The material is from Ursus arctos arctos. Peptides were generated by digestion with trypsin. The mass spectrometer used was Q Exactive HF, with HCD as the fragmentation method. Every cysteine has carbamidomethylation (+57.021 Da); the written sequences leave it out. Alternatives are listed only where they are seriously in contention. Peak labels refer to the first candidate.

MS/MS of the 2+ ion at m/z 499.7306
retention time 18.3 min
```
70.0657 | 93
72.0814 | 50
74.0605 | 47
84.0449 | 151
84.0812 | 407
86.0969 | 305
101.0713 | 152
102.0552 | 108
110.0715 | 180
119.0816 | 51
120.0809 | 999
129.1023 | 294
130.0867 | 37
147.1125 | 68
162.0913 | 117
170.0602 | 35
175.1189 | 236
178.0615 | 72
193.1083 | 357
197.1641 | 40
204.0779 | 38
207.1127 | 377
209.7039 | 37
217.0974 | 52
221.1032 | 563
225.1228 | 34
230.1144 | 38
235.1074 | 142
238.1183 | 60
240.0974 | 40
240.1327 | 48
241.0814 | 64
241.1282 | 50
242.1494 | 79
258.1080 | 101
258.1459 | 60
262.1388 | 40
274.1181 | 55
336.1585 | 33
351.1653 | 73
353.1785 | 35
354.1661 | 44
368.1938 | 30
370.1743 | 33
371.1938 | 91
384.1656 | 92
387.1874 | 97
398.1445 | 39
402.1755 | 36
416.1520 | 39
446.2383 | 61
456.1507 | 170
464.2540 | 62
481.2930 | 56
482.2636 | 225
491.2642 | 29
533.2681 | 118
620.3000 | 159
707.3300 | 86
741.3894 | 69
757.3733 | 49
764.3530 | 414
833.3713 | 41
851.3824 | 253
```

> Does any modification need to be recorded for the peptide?
No, none to report.

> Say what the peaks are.
72.0814 V immonium | 120.0809 F immonium | 175.1189 y1 | 207.1127 a2 | 217.0974 b2-H2O | 235.1074 b2 | 274.1181 b3-H2O | 354.1661 y7^2 | 446.2383 y4 | 533.2681 y5 | 620.3000 y6 | 707.3300 y7 | 764.3530 y8 | 833.3713 y9-H2O | 851.3824 y9

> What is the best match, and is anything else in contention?
1. FSGSSSGVDR, probability 0.99

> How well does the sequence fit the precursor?
The expected m/z is 499.7305, making the error +0.2 ppm.

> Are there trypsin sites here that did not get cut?
No.

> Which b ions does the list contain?
b2.

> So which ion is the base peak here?
The annotation at m/z 120.0809 is F immonium, which stands for the immonium ion of phenylalanine.